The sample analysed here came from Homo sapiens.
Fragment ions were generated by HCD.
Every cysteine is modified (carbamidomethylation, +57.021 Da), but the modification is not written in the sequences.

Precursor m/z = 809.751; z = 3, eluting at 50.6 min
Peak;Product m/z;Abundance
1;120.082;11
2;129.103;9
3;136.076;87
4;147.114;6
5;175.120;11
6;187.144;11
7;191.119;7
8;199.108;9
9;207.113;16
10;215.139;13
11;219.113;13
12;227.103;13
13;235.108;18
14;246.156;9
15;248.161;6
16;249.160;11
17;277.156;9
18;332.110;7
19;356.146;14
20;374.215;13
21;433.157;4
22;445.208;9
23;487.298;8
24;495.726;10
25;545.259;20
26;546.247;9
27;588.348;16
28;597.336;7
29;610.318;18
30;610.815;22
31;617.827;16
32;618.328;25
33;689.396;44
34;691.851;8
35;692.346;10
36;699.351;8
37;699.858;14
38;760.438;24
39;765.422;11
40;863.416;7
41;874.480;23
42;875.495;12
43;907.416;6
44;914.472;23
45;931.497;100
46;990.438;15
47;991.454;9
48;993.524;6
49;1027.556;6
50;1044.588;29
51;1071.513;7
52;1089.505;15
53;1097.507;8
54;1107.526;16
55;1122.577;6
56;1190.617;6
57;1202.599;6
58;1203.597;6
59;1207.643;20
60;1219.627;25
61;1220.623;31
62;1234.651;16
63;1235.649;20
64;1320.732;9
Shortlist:
1. ITSEDPTYTVLYLGNATTIQAR | 0.90
Modifications: none; Elemental formula: C107H171N27O37; Monoisotopic mass: 2426.2329 Da; Bond coverage: 15 of 21; Measured neutral mass: 2426.231 Da; Residues the ladder does not order: I1-T2, S3-D5, P6-Y8, T9-V10
Matched peaks: 136.076 (Y immonium) | 175.120 (y1) | 187.144 (a2) | 199.108 (int(PT)) | 215.139 (b2) | 246.156 (y2) | 249.160 (int(LY-CO)) | 277.156 (int(LY)) | 332.110 (int(SED)) | 374.215 (y3) | 433.157 (int(TSED)) | 487.298 (y4) | 546.247 (b5) | 588.348 (y5) | 689.396 (y6) | 760.438 (y7) | 874.480 (y8) | 907.416 (b8) | 914.472 (y9-NH3) | 931.497 (y9) | 990.438 (b9-H2O) | 1027.556 (y10-NH3) | 1044.588 (y10) | 1089.505 (b10-H2O) | 1107.526 (b10) | 1190.617 (y11-NH3) | 1202.599 (b11-H2O) | 1203.597 (b11-H2O 13C) | 1207.643 (y11) | 1220.623 (b11) | 1320.732 (y12)